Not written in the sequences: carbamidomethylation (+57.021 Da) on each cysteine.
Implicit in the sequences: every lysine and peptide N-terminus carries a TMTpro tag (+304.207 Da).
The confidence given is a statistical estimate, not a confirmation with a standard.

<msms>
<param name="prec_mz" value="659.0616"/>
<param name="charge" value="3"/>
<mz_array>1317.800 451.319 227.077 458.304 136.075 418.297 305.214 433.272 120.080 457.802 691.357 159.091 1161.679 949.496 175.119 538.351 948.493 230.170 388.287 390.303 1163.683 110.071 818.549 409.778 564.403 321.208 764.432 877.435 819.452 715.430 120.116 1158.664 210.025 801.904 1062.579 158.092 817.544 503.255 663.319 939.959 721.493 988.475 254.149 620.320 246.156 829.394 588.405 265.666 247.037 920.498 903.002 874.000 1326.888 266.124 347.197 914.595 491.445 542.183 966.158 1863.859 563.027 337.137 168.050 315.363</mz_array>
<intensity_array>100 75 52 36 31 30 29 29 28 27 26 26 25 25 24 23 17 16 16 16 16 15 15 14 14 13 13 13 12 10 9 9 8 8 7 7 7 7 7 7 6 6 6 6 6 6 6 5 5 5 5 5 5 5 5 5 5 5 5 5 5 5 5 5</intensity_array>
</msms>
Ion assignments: {"254.149": "int. PGV", "305.214": "cleaved tag", "390.303": "a1", "418.297": "b1", "451.319": "y1", "457.802": "y6²⁺", "564.403": "y2", "817.544": "y5", "819.452": "b5", "914.595": "y6", "920.498": "a6", "948.493": "b6"}
Top hit: LTQGDELPPGVIK
P(correct): 99%
Molecular formula: C77[13C]14H153N17[15N]4O26
Observed mass: 1974.163 Da
Residues the ladder does not order: T2-D5, P9-V11

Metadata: The protein sample was treated with trypsin for digestion. Analysis was carried out on Orbitrap Exploris 480. Multiply charged fragments may be listed at their singly charged m/z, since the data were charge-deconvoluted.